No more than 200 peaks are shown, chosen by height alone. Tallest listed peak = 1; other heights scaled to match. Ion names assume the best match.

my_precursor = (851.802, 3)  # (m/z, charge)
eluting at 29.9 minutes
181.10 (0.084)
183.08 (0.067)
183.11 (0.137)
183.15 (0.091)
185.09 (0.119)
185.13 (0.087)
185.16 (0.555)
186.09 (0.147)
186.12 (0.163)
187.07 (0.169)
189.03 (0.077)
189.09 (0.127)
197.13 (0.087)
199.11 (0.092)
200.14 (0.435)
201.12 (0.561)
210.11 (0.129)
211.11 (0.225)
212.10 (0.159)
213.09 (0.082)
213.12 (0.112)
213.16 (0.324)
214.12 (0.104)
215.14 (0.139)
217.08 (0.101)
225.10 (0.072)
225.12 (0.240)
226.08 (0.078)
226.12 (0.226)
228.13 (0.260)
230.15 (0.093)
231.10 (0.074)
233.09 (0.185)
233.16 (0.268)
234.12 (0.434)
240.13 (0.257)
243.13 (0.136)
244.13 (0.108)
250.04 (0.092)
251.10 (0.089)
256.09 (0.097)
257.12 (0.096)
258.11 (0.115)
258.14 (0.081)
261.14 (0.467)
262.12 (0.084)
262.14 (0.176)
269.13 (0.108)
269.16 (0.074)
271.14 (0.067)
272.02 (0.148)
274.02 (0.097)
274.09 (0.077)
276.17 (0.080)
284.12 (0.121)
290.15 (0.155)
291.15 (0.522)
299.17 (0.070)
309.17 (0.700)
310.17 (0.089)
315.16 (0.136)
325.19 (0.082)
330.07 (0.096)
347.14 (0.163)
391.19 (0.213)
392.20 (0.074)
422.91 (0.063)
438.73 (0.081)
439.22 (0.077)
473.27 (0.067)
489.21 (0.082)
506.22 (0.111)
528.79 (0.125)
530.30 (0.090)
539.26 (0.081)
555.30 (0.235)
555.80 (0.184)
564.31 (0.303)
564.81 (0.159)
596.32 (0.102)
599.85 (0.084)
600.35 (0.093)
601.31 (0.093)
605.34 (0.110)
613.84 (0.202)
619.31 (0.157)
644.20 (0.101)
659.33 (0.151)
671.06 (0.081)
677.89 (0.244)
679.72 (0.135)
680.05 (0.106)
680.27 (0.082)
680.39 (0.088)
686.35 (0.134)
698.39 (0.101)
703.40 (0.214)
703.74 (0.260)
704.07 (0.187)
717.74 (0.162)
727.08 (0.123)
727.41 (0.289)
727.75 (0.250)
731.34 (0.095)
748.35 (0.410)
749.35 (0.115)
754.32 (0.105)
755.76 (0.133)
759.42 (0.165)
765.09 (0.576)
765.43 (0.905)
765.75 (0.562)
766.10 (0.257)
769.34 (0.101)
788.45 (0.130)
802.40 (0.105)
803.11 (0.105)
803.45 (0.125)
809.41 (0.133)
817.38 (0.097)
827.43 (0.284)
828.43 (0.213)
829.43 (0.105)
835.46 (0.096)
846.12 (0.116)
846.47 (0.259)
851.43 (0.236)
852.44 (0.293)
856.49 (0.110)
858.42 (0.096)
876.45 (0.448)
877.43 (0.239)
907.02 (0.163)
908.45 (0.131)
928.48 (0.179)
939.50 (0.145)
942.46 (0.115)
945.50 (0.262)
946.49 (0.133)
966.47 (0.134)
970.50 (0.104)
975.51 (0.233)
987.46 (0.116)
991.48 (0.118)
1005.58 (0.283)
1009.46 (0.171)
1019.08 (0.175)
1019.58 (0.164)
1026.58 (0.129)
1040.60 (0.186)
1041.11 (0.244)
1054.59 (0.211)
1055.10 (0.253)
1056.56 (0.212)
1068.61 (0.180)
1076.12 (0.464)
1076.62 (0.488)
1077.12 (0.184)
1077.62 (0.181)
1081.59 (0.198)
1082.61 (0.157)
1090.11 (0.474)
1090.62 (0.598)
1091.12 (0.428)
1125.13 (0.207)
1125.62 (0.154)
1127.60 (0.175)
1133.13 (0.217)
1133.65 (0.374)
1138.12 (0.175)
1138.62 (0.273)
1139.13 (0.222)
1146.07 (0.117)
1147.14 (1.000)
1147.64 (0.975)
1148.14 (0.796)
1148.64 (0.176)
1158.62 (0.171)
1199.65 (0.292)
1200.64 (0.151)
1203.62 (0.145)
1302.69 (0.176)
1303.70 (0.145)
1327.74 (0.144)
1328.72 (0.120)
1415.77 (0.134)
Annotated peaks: AAA internal at 214.12; a_2 at 215.14; b_2-H2O at 225.12; PGA internal at 226.12; b_2 at 243.13; AAN internal at 257.12; y_2 at 261.14; ANL internal at 299.17; b_9 2+ at 528.79; b_10-H2O 2+ at 555.30; b_10-H2O 2+ iso1 at 555.80; b_10 2+ at 564.31; b_10 2+ iso1 at 564.81; b_11 2+ at 613.84; b_12 2+ at 677.89; b_6 at 698.39; b_7-H2O at 809.41; b_7 at 827.43; b_7 iso1 at 828.43; precursor-NH3 3+ at 846.12; b_8 at 928.48; b_19 2+ at 1019.08; b_19 2+ iso1 at 1019.58; b_20 2+ at 1054.59; b_20 2+ iso1 at 1055.10; b_9 at 1056.56; b_21-NH3 2+ at 1081.59; b_21 2+ at 1090.11; b_21 2+ iso1 at 1090.62; b_21 2+ iso2 at 1091.12; b_10 at 1127.60; b_22-H2O 2+ at 1138.12; b_22-NH3 2+ at 1138.62; b_22-NH3 2+ iso1 at 1139.13; b_22 2+ at 1147.14; b_22 2+ iso1 at 1147.64; b_22 2+ iso2 at 1148.14; b_22 2+ iso3 at 1148.64; y_12 at 1199.65; y_12 iso1 at 1200.64; y_13 at 1327.74
Interpretation: ELLREGETKAVKTVRTPGAAANLE 0.90
Mods: none | Calculated mass: 2552.3922 Da | Bonds covered: 12 of 23 | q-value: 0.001 | Protein: Alpha-1B-glycoprotein (A1BG, P04217) | Protein's organism: Homo sapiens | Observed mass: 2552.384 Da

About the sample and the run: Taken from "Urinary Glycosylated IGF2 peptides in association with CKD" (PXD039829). The sample derives from Homo sapiens. Experimental condition: material: urine; method: CE-MS/MS, Orbitrap Velos, positive mode, HCD. The peptides under study were measured in the absence of a protease digestion step.